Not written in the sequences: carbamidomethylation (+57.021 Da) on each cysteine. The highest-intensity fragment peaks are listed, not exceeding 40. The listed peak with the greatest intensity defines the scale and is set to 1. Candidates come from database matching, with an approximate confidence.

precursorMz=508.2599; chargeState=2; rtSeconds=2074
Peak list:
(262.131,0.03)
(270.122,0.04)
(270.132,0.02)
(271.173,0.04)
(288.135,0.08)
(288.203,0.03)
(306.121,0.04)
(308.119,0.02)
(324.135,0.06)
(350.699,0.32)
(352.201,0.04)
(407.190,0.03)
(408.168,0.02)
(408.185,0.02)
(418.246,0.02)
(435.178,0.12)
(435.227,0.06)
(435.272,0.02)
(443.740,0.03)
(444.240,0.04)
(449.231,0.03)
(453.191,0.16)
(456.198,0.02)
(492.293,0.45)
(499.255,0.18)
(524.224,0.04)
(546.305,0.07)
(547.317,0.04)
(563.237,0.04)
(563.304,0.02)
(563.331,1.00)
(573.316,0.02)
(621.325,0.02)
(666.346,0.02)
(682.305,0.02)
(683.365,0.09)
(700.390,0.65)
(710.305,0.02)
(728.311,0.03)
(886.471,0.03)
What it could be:
1. EWHAGFLR 0.65
2. EWHAGFIR 0.35
Mass alone cannot separate the I and L versions.
Ion assignments, taking the likeliest candidate:
288.203,y2 +LR
435.272,y3 +F
492.293,y4 +G
563.331,y5 +A
700.390,y6 +H
350.699,y6++
886.471,y7 +W
443.740,y7++
453.191,b3 +EWH
524.224,b4 +A
728.311,b6 +GF
271.173,y2-NH3
418.246,y3-NH3
546.305,y5-NH3
683.365,y6-NH3
435.227,y7-NH3++
435.178,b3-H2O
563.237,b5-H2O
710.305,b6-H2O
288.135,a2
499.255,parent-H2O++

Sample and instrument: Organism: Adineta vaga. Conditions of this sample: material: whole animal soluble protein extract. Protease used: trypsin. The instrument used was timsTOF Pro.